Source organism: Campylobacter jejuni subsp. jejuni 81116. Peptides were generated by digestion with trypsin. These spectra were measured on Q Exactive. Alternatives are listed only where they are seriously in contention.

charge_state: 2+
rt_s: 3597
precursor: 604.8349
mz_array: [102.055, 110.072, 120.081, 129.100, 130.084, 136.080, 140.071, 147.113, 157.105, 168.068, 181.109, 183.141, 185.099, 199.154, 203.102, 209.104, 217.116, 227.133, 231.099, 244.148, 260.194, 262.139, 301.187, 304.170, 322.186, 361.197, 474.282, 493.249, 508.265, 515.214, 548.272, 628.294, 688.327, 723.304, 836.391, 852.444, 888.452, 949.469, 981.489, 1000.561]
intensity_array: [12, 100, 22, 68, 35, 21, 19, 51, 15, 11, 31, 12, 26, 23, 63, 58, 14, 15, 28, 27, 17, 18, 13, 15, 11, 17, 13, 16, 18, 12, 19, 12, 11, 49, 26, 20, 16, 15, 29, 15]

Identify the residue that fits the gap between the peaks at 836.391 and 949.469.
The interval measures 113.078 and matches leucine or isoleucine (L/I), residue mass 113.084.

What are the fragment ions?
immonium H = 110.072, y1-NH3 = 130.084, y1 = 147.113, a2 = 181.109, b2 = 209.104, y2 = 260.194, b3 = 322.186, b4-H2O = 361.197, b7 = 723.304, b8 = 836.391, b9 = 949.469, y9 = 1000.561

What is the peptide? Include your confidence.
HAIGDNDILIK (99%)

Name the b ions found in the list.
b2, b3, b7, b8 and b9.

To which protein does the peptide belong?
NAD(P)-dependent alcohol dehydrogenase (FKE59_08115, A0A6C7Q4W0), residues 34 to 44 (other genes whose proteins hold it: 38).

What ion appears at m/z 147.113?
That peak, m/z 147.113, is y1: the last residue (K), charge 1+.